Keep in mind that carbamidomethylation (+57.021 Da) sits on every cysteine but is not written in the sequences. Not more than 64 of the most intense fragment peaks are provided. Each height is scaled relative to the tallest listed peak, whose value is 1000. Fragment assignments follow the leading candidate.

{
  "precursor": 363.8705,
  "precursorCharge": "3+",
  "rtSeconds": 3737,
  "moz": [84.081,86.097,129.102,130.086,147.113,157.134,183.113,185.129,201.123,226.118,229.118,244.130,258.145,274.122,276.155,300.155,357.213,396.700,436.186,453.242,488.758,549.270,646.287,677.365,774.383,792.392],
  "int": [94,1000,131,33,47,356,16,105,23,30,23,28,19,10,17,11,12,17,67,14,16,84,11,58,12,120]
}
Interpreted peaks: 147.113 -> y1, 276.155 -> y2, 436.186 -> y3, 549.270 -> y4, 677.365 -> y5, 792.392 -> y6, 396.700 -> y6++, 453.242 -> y7++, 488.758 -> y8++, 185.129 -> b2, 129.102 -> y1-H2O, 130.086 -> y1-NH3, 258.145 -> y2-H2O, 774.383 -> y6-H2O, 157.134 -> a2, 201.123 -> int LD-CO, 229.118 -> int LD, 244.130 -> int DK, 274.122 -> int LC, 300.155 -> int ALD, 357.213 -> int LDK, 84.081 -> K-NH3 immonium, 86.097 -> L/I immonium
Possible identities: {"LALDKLCEK": "99%"}
Modifications: only the fixed ones; Formula: C47H84N12O15S; Monoisotopic mass: 1088.5900 Da; Mass error: -0.3 ppm; Bonds covered: 8 of 8; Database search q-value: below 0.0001; Species: Leishmania tarentolae

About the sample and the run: The study's record names Leishmania tarentolae and Trypanosoma cruzi cruzi. The proteins were cleaved with trypsin. Mass spectrometer: Q Exactive. Fragmentation method: HCD.